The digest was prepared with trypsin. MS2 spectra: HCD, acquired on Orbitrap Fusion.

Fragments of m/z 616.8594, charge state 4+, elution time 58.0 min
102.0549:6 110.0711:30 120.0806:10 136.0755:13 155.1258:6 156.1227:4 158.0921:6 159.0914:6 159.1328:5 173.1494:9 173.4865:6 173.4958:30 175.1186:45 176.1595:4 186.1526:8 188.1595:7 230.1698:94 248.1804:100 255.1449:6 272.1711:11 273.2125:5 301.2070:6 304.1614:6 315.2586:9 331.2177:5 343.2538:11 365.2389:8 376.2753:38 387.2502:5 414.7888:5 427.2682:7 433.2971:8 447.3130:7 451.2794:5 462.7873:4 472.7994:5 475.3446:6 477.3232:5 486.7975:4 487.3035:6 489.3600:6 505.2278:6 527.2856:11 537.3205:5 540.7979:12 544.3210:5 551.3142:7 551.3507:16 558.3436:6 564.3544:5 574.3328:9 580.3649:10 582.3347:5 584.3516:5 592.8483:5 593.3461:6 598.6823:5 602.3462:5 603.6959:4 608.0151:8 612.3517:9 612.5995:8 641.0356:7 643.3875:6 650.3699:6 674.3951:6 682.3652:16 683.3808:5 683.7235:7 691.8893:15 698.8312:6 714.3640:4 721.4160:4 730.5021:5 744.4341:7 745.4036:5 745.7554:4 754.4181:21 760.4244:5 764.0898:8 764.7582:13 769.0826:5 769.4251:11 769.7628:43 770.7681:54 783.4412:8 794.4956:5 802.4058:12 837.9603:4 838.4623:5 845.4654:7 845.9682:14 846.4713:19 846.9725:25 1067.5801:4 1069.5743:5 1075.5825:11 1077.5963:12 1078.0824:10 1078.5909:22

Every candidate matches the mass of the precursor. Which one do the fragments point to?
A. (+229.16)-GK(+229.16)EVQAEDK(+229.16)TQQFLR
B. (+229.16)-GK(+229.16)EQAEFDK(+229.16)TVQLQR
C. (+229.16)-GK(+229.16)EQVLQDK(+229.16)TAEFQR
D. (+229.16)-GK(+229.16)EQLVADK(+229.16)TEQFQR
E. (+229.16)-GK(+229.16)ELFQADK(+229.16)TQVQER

B, namely (+229.16)-GK(+229.16)EQAEFDK(+229.16)TVQLQR. b and y ion matches: 4 for A, 16 for B, 5 for C, 5 for D and 5 for E.

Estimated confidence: 0.99
Fragment assignments: immonium E at 102.0549, immonium F at 120.0806, y1-NH3 at 158.0921, y1 at 175.1186, tag ion at 230.1698, b3++ at 387.2502, b4++ at 451.2794, b5++ at 486.7975, y4 at 544.3210, b6++ at 551.3142, y7++ at 551.3507, b9+++ at 574.3328, b10+++ at 608.0151, precursor-H2O++++ at 612.3517, precursor-NH3++++ at 612.5995, b11+++ at 641.0356, y5 at 643.3875, b8++ at 682.3652, b12+++ at 683.7235, b13+++ at 721.4160, y6 at 744.4341, y12-NH3++ at 837.9603, y12-NH3++ iso1 at 838.4623, y12++ at 846.4713, y12++ iso1 at 846.9725